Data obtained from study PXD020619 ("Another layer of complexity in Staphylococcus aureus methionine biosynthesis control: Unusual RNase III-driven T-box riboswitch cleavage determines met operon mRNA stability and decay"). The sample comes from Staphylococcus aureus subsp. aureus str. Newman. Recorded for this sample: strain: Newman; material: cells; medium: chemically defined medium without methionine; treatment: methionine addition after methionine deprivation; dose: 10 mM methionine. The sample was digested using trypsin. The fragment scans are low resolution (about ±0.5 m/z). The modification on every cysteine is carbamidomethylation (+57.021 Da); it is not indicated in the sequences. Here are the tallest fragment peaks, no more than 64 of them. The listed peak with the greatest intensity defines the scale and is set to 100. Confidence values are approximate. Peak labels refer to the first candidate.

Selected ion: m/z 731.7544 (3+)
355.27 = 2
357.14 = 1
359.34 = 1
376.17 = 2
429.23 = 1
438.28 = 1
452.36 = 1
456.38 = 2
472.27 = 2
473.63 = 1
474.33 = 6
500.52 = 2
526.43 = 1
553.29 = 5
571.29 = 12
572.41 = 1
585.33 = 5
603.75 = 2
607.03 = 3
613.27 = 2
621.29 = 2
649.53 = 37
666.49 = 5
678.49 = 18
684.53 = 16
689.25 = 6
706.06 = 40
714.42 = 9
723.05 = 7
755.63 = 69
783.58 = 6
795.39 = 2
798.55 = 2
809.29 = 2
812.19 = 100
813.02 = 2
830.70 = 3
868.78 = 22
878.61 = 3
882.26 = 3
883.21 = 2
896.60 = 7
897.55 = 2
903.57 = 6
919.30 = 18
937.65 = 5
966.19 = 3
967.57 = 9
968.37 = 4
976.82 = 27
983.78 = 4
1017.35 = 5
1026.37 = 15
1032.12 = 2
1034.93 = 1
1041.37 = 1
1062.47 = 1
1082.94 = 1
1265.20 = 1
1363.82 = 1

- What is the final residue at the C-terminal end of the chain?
  K, that is, lysine.

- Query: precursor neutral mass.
  That works out to 2192.241 Da: (m/z − 1.00728) × 3.

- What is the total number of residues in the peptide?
  A total of 20 residues.

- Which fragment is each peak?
  474.33 (y4) | 649.53 (y11(2+)) | 706.06 (y12(2+) +I) | 755.63 (y13(2+) +V) | 812.19 (y14(2+) +I) | 868.78 (y15(2+) +L) | 919.30 (y16(2+) +T) | 976.82 (y17(2+) +D) | 1026.37 (y18(2+) +V) | 571.29 (b6) | 783.58 (b8 +IV) | 896.60 (b9 +I) | 798.55 (y7-17) | 967.57 (y17-18(2+)) | 1017.35 (y18-18(2+)) | 678.49 (y18-18(3+)) | 553.29 (b6-18) | 666.49 (b7-18) | 878.61 (b9-18) | 572.41 (b6 iso1) | 897.55 (b9 iso1)

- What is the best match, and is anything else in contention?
  AAVDTLIVIPNDRLLDIVDK [99%]

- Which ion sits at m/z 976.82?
  That's y17(2+) at m/z 976.82, in other words the last 17 residues (DTLIVIPNDRLLDIVDK), charge 2+.